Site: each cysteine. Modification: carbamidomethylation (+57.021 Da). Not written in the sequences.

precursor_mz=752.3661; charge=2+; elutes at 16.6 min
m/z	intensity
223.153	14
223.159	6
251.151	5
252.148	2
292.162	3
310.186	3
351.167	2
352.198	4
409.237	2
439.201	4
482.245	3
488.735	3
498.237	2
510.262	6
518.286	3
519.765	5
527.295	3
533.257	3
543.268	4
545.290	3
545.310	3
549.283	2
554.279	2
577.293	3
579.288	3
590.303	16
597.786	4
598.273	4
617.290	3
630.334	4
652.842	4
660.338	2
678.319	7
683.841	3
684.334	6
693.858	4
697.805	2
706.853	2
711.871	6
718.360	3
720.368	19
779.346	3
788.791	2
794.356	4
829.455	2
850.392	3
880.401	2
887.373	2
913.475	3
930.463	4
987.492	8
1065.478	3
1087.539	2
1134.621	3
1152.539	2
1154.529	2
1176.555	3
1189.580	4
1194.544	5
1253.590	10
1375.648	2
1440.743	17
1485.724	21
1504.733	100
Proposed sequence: HLTTHGM[+15.9949]TVAEYK
How sure: 99%
PTMs: oxidation on M7
Mass error: -0.7 ppm
Matched intensity: 30%
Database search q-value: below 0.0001
Source protein: ROS/MUCR transcriptional regulator MucR1 (mucR1, A0A0H3C569)
Location: 86-98
Fragment annotation: 223.153 a2, 251.151 b2, 352.198 b3, 439.201 b8-H2O++, 488.735 b9-H2O++, 510.262 y4, 533.257 b10++, 590.303 b5, 597.786 b11++, 683.841 y12++, 720.368 parent-CH4SO++, 794.356 b7, 987.492 y9-CH4SO, 1152.539 y10, 1176.555 b11-H2O, 1189.580 y11-CH4SO, 1194.544 b11, 1253.590 y11

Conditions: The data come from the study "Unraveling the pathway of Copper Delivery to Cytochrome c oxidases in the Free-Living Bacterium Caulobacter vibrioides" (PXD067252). This sample is of Caulobacter vibrioides NA1000 origin. The sample: strain: NA1000; material: whole cells. Cleaved with trypsin. Tandem mass spectra were obtained on timsTOF Pro.